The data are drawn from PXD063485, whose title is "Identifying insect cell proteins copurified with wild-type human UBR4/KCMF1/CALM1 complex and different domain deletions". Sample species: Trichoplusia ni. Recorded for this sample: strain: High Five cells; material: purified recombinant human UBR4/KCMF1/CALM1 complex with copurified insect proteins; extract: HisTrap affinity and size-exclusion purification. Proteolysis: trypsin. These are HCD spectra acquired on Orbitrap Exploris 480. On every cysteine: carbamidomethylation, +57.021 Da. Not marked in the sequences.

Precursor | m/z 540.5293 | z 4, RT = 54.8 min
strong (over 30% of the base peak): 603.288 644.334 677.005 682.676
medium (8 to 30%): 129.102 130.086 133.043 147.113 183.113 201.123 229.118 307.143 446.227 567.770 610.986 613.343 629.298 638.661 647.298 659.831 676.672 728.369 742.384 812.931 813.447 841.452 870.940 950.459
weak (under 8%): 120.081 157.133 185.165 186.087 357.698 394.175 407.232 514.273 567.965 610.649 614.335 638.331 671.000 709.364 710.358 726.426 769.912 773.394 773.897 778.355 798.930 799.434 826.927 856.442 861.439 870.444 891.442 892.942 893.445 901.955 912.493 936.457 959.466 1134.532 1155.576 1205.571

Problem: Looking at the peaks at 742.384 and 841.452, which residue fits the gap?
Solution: The spacing comes out at 99.068. That corresponds to valine (V), residue mass 99.068.

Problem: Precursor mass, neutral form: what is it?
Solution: 2158.088 Da, calculated as (m/z − 1.00728) × 4.

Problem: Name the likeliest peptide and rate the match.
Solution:
- LDTQRGAVLANELRNNSCK (prob. 99%)

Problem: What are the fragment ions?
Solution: y1-H2O = 129.10 | y1-NH3 = 130.09 | immonium C(cam) = 133.04 | y1 = 147.11 | AN internal = 186.09 | a2 = 201.12 | b2 = 229.12 | y2 = 307.14 | y3 = 394.18 | y7(2+) = 446.23 | y9(2+) = 567.77 | y15(3+) = 567.97 | y10(2+) = 603.29 | y16(3+) = 610.65 | y16(3+) iso1 = 610.99 | y17(3+) = 644.33 | y11(2+) = 659.83 | y18(3+) = 682.68 | y12(2+) = 709.36 | b7 = 742.38 | y14(2+) = 773.39 | y14(2+) iso1 = 773.90 | y6 = 778.36 | b8 = 841.45 | y7 = 891.44 | y9 = 1134.53 | y10 = 1205.57

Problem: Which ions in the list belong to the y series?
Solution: y1, y2, y3, y6, y7, y9, y10, y11, y12, y14, y15, y16, y17 and y18.